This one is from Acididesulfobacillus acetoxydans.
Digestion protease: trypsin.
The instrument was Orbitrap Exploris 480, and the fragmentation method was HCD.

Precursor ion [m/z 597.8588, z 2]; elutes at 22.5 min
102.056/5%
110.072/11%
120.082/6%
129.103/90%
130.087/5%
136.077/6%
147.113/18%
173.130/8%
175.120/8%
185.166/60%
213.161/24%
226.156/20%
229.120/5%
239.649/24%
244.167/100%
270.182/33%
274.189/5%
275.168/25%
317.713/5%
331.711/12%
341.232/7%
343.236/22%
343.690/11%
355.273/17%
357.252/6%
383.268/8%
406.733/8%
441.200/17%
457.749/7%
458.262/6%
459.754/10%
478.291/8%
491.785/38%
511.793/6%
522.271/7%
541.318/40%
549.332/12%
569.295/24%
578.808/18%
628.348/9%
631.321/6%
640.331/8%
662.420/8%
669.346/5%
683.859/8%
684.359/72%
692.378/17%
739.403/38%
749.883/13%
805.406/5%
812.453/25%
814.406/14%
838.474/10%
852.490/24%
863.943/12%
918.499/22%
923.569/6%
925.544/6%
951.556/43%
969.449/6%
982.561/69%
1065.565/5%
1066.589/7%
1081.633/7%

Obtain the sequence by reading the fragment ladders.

A neutral mass of 1193.703 Da follows from the precursor at m/z 597.8588 with charge 2+.

y series, read from the C-terminus, beginning at water plus a proton (19.018):
y1 147.113: +128.095 = K
y2 244.167: +97.054 = P
y3 343.236: +99.069 = V
y4 458.262: +115.026 = D
y6 684.359: +226.097 = a gap (could be E + P, in either order)
y7 812.453: +128.094 = K
y8 925.544: +113.091 = L/I
y9 982.561: +57.017 = G
y10 1081.633: +99.072 = V
Taking the last y ion from MH+ leaves 113.08 = L/I

b series, reading in from the N-terminus, initial value a proton (1.007):
b2 213.161: +212.154 = a gap (could be L/I + V, in either order)
b3 270.182: +57.021 = G
b4 383.268: +113.086 = L/I
b? 852.490: +469.222 = a stretch of undetermined residues
b? 951.556: +99.066 = V
Spacing between the final b ion and MH+ minus water: 225.14 = a gap (could be K + P, in either order)

Combined: LVGLK(226.097 Da)DVPK. These steps give only the mass of each gap. Read L as L or I.

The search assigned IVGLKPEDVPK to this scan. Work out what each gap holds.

PE accounts for the 226.097 gap (calc. 226.095).
Calculated mass 1193.702 Da; observed 1193.703 Da.

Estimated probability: 0.99
Assignments: {"immonium E": 102.056, "y1-H2O": 129.103, "y1-NH3": 130.087, "y1": 147.113, "a2": 185.166, "b2": 213.161, "y2-H2O": 226.156, "y2": 244.167, "b3": 270.182, "y3": 343.236, "a4": 355.273, "b4": 383.268, "y7(2+)": 406.733, "int(PEDV)": 441.200, "y4": 458.262, "y9(2+)": 491.785, "y10(2+)": 541.318, "y5-H2O": 569.295, "y6": 684.359, "y7": 812.453, "b8": 852.490, "y8": 925.544, "b9": 951.556, "y9": 982.561, "y10": 1081.633}